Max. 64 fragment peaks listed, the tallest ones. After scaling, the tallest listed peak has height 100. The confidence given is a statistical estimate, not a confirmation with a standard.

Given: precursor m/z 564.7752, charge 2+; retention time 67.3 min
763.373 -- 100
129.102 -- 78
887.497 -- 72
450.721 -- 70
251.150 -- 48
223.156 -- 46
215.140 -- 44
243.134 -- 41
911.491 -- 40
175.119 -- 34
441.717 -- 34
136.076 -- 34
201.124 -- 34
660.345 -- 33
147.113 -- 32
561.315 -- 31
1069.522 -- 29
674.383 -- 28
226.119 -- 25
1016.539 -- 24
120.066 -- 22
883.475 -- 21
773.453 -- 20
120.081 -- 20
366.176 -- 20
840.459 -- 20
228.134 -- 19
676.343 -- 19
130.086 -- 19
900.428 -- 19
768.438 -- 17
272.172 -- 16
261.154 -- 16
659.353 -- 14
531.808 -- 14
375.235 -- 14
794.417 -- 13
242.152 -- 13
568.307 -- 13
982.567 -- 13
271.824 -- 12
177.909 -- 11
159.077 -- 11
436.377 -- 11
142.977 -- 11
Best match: DLHSDWLSR
Reliability: 99%
Could also be: none in contention
Chemical formula: C49H73N15O16
Monoisotopic mass: 1127.5360 Da
Precursor mass error: -0.1 ppm
Bonds covered: 6 of 8
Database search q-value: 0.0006
Protein match: N(4)-(beta-N-acetylglucosaminyl)-L-asparaginase (Aga, Q64191)
Stretches of unproven order: D1-L2, L7-S8
Marked peaks: y1 (175.12) | a2 (201.12) | b3 (366.18) | y3 (375.24) | y7-H2O++ (441.72) | y7++ (450.72) | y4 (561.32) | y5 (676.34) | y6 (763.37) | y7 (900.43)

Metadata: Sampled organism(s): Mus musculus. Peptides were generated by digestion with trypsin. Run on Orbitrap Exploris 480, fragmented with HCD.